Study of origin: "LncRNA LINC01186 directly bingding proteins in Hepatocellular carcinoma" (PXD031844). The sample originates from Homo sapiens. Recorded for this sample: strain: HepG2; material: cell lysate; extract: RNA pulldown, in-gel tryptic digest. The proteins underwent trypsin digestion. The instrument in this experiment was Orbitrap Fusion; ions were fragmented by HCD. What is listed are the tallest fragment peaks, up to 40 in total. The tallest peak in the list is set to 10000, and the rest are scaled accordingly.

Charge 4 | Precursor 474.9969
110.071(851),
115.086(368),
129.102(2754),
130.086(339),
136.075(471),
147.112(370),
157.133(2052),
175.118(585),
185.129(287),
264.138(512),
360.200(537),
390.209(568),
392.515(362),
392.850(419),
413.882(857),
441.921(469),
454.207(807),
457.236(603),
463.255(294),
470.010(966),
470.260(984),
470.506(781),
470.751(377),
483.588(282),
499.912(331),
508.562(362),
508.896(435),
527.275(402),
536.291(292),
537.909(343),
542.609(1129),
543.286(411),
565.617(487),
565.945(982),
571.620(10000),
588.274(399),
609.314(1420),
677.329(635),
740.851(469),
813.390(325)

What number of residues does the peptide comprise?
The peptide is 17 residues long.

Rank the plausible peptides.
* ALSKEENRRPPSGDNAR - high

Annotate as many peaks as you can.
y15^3 = 571.620; a2 = 157.133; y16^3 = 609.314; y14^3 = 542.609; y11^3 = 413.882; y16^4 = 457.236; y1 = 175.118; y3 = 360.200; y13-NH3^2 = 740.851; y13^3 = 499.912; y8 = 813.390; b2 = 185.129